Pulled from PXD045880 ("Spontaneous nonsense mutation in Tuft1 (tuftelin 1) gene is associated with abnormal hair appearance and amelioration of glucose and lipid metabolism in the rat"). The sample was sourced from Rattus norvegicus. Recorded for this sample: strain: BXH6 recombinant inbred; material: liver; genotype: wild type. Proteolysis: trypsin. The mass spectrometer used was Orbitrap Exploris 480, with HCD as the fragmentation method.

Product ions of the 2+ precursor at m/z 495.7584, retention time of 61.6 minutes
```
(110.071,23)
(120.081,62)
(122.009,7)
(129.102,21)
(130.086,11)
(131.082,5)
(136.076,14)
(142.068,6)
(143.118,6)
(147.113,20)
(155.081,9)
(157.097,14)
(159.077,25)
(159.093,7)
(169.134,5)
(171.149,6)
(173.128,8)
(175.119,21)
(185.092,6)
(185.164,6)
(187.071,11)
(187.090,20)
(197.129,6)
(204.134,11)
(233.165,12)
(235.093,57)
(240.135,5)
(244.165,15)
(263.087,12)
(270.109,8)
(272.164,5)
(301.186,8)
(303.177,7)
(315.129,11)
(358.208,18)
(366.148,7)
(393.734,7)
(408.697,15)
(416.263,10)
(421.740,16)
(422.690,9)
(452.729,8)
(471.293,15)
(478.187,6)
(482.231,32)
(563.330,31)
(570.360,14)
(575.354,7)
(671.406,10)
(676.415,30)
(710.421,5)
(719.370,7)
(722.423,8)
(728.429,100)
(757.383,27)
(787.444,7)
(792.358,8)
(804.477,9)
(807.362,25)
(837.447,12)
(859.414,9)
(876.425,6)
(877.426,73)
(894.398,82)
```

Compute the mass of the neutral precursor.
The neutral mass is 989.502 Da, from (m/z − 1.00728) × 2.

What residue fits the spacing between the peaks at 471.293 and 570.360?
Here the gap is 99.067, a match for valine (V) with its residue mass of 99.068.

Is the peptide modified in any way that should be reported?
Yes, it has methylthio (MMTS) blocking on C2.

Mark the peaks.
147.113 y1 +K, 244.165 y2 +P, 301.186 y3 +G, 358.208 y4 +G, 471.293 y5 +L, 570.360 y6 +V, 671.406 y7 +T, 728.429 y8 +G, 877.426 y9 +C[+45.9877], 263.087 b2 +LC[+45.9877], 129.102 y1-H2O, 130.086 y1-NH3, 710.421 y8-H2O, 859.414 y9-H2O, 235.093 a2

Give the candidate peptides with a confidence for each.
LC[+45.9877]GTVLGGPK - very strong

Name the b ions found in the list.
b2.

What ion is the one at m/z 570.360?
m/z 570.360 = y6; the last 6 residues (VLGGPK), charge 1+.